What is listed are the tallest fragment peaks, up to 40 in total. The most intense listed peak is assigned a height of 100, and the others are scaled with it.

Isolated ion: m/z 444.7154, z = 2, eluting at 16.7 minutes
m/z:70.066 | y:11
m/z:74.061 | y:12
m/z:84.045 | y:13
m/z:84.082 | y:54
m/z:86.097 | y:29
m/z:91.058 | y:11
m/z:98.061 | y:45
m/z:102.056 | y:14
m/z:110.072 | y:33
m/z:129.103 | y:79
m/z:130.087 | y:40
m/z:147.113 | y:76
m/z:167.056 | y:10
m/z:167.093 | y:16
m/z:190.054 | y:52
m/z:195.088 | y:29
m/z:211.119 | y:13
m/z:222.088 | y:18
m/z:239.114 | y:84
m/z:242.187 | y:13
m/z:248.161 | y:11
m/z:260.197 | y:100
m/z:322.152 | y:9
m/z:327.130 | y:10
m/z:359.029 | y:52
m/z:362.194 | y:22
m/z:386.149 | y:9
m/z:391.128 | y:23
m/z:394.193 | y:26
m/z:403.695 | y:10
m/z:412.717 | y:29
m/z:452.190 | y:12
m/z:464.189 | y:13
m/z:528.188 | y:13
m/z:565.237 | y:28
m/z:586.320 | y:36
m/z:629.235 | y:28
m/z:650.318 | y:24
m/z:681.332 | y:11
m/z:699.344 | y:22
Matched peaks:
mz,ion
74.061,a1
84.045,immonium Q-NH3
84.082,immonium K-NH3
86.097,immonium L/I
110.072,immonium H
129.103,y1-H2O
130.087,y1-NH3
147.113,y1
211.119,a2
239.114,b2
242.187,y2-H2O
260.197,y2
322.152,b3-CH4SO
362.194,y6-CH4SO²⁺
386.149,b3
391.128,internal-M(ox)QD
394.193,y6²⁺
412.717,precursor-CH4SO²⁺
528.188,internal-HM(ox)QD
565.237,b5-CH4SO
586.320,y5-CH4SO
629.235,b5
650.318,y5
Peptide: THM(ox)QDLK, 0.99
PTMs: oxidation on M3 | Molecular formula: C36H61N11O13S | Calculated mass: 887.4171 Da | Bond coverage: 5 of 6 | Neutral mass: 887.416 Da | Order not shown by the fragments: Q4-D5

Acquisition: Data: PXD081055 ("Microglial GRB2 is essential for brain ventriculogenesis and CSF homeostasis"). The origin of the sample is Mus musculus. Recorded for this sample: material: whole brain; genotype: wild type (Grb2 fl/fl control). Enzyme: trypsin. The instrument in this experiment was Q Exactive Plus; ions were fragmented by HCD.